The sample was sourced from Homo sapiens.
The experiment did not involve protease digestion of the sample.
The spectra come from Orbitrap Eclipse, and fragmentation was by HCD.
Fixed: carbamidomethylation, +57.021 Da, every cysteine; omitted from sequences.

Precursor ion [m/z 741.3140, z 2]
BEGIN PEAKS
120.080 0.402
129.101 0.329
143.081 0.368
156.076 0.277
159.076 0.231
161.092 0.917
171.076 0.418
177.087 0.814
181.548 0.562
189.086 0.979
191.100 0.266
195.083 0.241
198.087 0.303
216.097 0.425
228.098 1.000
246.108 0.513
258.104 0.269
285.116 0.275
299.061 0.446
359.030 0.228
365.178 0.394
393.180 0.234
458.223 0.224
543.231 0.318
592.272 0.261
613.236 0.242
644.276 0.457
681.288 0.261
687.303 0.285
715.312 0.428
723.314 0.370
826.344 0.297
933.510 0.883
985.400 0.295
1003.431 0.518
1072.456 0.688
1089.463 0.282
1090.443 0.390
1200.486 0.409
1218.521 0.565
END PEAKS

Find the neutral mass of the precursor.
Neutral mass: 1480.613 Da; formula: (m/z − 1.00728) × 2.

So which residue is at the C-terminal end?
G (glycine).

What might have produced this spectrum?
TSGFGQHGSGSSQSTG
Certainty: 99%

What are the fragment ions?
F immonium at 120.080 | y2-H2O at 159.076 | a2 at 161.092 | b2-H2O at 171.076 | y2 at 177.087 | b2 at 189.086 | internal-SQ-H2O at 198.087 | internal-SQ at 216.097 | b3-H2O at 228.098 | b3 at 246.108 | b4 at 393.180 | b14-H2O++ at 644.276 | b7 at 715.312 | b11-H2O at 985.400 | b11 at 1003.431 | b12-H2O at 1072.456 | y12 at 1089.463 | b12 at 1090.443 | b13-H2O at 1200.486 | b13 at 1218.521